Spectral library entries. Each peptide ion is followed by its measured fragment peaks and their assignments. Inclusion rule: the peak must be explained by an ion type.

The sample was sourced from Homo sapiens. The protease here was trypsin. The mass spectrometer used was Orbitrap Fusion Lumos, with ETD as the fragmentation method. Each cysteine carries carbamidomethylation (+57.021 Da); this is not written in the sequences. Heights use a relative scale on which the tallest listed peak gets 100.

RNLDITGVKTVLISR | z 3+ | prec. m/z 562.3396
159.100 = 96 <z1>
174.135 = 38 <c1>
246.132 = 29 <z2>
288.178 = 95 <c2>
359.216 = 36 <z3>
401.262 = 97 <c3>
472.300 = 70 <z4>
571.369 = 63 <z5>
629.373 = 41 <c5>
672.417 = 100 <z6>
730.420 = 42 <c6>
787.442 = 40 <c7>
800.511 = 71 <z7>
886.512 = 77 <c8>
899.582 = 41 <z8>
956.600 = 44 <z9>
1014.603 = 81 <c9>
1057.648 = 21 <z10>
1115.652 = 63 <c10>
1214.720 = 78 <c11>
1285.760 = 50 <z12>
1398.842 = 67 <z13>
1440.888 = 31 <c13>
1512.889 = 39 <z14>
1527.919 = 64 <c14>
Posterior probability: 0.99